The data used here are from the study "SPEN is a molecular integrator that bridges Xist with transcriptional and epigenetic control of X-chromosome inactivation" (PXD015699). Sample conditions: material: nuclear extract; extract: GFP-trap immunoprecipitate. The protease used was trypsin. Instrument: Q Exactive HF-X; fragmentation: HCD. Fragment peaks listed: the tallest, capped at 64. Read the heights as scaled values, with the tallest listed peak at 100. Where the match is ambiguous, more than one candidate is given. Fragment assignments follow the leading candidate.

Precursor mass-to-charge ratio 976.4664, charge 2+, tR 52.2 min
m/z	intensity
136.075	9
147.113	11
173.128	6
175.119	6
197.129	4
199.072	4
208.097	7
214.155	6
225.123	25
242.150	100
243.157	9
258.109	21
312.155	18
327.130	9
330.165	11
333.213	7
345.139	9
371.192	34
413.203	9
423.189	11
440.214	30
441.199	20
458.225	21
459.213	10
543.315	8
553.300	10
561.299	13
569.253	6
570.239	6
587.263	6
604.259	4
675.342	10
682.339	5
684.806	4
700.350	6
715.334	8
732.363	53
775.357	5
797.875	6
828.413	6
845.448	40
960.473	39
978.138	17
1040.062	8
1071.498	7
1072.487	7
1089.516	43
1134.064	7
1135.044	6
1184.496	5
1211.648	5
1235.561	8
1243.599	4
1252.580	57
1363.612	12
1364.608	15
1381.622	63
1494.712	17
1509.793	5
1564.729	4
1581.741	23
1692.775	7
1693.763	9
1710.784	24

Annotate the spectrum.
b2 242.150, y12 1381.622, y11 1252.580, y7 732.363, y10 1089.516, y8 845.448, y9 960.473, b3 371.192, b4-H2O 440.214, b2-NH3 225.123, y15 1710.784, y14 1581.741, b4 458.225, internal QE 258.109, b4-NH3 441.199, internal ESI-H2O 312.155, y13 1494.712, y12-H2O M+1 1364.608, y5 561.299, y12-H2O 1363.612, y1 147.113, internal ESI 330.165, b5-H2O 553.300, y6 675.342, y15-NH3 1693.763, internal QES 345.139, imm Y 136.075, internal QES-H2O 327.130, y11-NH3 1235.561, y7-NH3 715.334, y10-NH3 1072.487, y3 333.213, y10-H2O 1071.498, y15-H2O 1692.775, a2 214.155, y8-NH3 828.413, b6 700.350, b6-H2O 682.339

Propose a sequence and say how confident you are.
LQESIEYEDLGNNNSVK (99%)